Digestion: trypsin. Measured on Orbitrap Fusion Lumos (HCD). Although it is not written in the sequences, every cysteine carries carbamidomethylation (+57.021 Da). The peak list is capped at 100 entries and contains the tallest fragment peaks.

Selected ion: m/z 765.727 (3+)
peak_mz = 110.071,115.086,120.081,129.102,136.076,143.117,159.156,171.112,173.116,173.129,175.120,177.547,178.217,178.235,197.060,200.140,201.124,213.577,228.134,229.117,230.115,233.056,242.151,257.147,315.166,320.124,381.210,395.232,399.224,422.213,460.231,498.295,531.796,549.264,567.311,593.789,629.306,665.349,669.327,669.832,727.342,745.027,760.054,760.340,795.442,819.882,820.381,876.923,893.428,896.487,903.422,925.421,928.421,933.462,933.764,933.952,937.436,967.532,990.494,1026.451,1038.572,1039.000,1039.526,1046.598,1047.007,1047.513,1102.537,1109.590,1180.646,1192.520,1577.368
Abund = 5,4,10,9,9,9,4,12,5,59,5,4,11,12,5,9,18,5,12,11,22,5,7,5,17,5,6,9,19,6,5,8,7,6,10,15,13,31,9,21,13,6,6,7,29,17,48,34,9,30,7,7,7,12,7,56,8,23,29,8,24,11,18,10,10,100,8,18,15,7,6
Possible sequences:
* AVVEVDESGTQAAAATGMVITFK: very likely, 90%
PTMs: none | Bond coverage: 10 of 22 | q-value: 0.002 | Measured neutral mass: 2294.159 Da
Fragment matches: Imm-F 120.081 | y1-18 129.102 | a2 143.117 | b2 171.112 | int ATG 230.115 | int AAAT 315.166 | b4-18 381.210 | y3 395.232 | b4 399.224 | b5 498.295 | precursor-17^3+ 760.054 | y7 795.442 | y8 896.487 | y9 967.532 | y10 1038.572 | y11 1109.590 | y12 1180.646